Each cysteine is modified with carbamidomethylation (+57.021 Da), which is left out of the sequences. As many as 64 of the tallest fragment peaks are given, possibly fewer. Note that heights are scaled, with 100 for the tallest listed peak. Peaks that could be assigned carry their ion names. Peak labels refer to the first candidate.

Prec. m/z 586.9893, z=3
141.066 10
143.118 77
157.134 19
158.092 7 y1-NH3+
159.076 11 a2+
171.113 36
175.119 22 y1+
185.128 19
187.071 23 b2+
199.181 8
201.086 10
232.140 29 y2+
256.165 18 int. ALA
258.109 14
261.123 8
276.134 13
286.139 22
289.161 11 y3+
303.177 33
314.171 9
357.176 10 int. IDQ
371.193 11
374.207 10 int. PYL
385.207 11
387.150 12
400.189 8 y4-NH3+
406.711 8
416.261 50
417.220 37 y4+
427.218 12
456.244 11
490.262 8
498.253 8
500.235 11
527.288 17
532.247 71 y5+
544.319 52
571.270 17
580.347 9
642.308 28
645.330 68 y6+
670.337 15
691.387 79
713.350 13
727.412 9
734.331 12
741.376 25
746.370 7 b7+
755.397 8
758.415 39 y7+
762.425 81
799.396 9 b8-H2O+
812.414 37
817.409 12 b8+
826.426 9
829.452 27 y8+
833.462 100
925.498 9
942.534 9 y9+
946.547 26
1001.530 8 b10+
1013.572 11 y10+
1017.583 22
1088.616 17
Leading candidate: ADSPYLVALALIDQGGR [0.90]
Modified residues: none
Elemental formula: C78H127N21O25
Calculated monoisotopic mass: 1757.9312 Da
Mass error: +8.4 ppm
Explained intensity: 31%
Bond coverage: 11 of 16
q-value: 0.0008
Observed mass: 1757.946 Da

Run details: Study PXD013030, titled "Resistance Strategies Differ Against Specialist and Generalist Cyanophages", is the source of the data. The sample: organism: Synechococcus; treatment: cyanophage infection. The enzyme used for digestion was trypsin. Mass spectrometer Q Exactive, fragmentation HCD.